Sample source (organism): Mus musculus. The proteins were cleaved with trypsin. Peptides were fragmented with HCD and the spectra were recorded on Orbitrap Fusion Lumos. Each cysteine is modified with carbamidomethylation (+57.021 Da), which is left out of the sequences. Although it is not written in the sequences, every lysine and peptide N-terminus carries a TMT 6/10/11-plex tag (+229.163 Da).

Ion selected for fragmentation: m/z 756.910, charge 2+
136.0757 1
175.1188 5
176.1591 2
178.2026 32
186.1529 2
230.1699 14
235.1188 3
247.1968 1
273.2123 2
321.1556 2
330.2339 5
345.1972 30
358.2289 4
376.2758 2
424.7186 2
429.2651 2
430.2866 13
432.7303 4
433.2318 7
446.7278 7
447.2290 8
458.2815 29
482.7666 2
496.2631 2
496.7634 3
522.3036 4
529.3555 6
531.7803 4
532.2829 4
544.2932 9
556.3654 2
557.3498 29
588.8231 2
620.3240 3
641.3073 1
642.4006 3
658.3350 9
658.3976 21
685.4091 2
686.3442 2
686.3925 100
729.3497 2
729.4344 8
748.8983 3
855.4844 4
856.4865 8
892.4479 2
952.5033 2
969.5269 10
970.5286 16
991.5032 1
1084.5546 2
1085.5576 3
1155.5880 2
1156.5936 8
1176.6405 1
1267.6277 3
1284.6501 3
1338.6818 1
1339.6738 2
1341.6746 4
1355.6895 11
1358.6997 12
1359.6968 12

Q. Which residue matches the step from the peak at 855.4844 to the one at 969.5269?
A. The gap equals 114.0425 and corresponds to asparagine (N), which has a residue mass of 114.0429.

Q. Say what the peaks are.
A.
m/z 175.1188: y1 +R
m/z 522.3036: y4 +ALY
m/z 855.4844: y7 +PHV
m/z 969.5269: y8 +N
m/z 1084.5546: y9 +D
m/z 1155.5880: y10 +A
m/z 358.2289: b1 +Q
m/z 429.2651: b2 +A
m/z 544.2932: b3 +D
m/z 658.3350: b4 +N
m/z 892.4479: b6 +PH
m/z 446.7278: b6^2
m/z 496.2631: b7^2 +V
m/z 531.7803: b8^2 +A
m/z 321.1556: y2-NH3
m/z 952.5033: y8-NH3
m/z 641.3073: b4-NH3
m/z 330.2339: a1
m/z 136.0757: immonium Y
m/z 230.1699: cleaved tag
m/z 532.2829: b8^2 M+1

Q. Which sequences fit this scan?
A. QADNPHVALYR - 99%

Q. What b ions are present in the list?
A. b1, b2, b3, b4, b6, b7 and b8.

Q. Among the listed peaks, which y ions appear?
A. y1, y4, y7, y8, y9 and y10.

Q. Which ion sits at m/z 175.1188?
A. The ion y1 accounts for m/z 175.1188: the last residue (R), charge 1+.

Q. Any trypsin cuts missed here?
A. Zero missed sites.